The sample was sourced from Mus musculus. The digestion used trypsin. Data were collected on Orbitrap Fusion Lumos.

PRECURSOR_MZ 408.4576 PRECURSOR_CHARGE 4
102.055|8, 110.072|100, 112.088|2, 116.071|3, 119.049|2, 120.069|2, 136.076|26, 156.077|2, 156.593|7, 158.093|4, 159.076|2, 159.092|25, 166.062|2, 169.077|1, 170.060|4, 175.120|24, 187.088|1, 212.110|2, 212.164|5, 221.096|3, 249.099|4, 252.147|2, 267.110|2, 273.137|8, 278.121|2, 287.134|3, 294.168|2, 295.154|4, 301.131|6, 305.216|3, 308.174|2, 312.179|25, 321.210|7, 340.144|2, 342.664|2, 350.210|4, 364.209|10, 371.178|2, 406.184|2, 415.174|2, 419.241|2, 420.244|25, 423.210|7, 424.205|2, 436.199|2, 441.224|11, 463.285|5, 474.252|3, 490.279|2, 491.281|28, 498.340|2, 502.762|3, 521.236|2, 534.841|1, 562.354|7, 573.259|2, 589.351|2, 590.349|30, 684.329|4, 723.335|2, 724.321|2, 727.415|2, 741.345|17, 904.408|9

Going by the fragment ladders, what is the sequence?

Precursor: m/z 408.4576; charge: 4+; neutral mass: 1629.801 Da.

From the C-terminus, the y series, with water plus one proton (19.018) as its origin:
y1 175.120: +156.102 = R
y2 312.179: +137.059 = H
y3 441.224: +129.045 = E
y5 684.329: +243.105 = a gap that may be D + Q, or E + N, or G + W (this step gives no order)
y6 741.345: +57.016 = G
y7 904.408: +163.063 = Y
Beyond the last y ion, up to the whole peptide (MH+): 726.40 = a gap, left open

Take a proton (1.007) as the start and read the b series from the N-terminus:
b1 420.244: +419.237 = D with the terminal +304.21
b2 491.281: +71.037 = A
b3 590.349: +99.068 = V
b4 727.415: +137.066 = H

Sequence with mass gaps: [+304.2071]-DAVHYG(243.105 Da)EHR.

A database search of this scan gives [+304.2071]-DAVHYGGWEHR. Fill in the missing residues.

243.105 = GW (calculated 243.101)
Its calculated mass is 1629.797 Da, and the precursor gives 1629.801.

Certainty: very strong
Peak labels: {"175.120": "y1", "312.179": "y2", "156.593": "y2^2+", "441.224": "y3", "684.329": "y5", "342.664": "y5^2+", "741.345": "y6", "371.178": "y6^2+", "904.408": "y7", "521.236": "y8^2+", "420.244": "b1", "491.281": "b2", "590.349": "b3", "727.415": "b4", "364.209": "b4^2+", "474.252": "b6^2+", "502.762": "b7^2+", "158.093": "y1-NH3", "294.168": "y2-H2O", "295.154": "y2-NH3", "423.210": "y3-H2O", "212.110": "y3-H2O^2+", "723.335": "y6-H2O", "724.321": "y6-NH3", "463.285": "a2", "562.354": "a3", "249.099": "internal-EH-H2O", "267.110": "internal-EH", "273.137": "internal-HY-CO", "301.131": "internal-HY", "308.174": "internal-AVH", "415.174": "internal-HYGG", "102.055": "Imm-E", "110.072": "Imm-H", "112.088": "Imm-R-NH3", "136.076": "Imm-Y", "159.092": "Imm-W", "305.216": "whole tag"}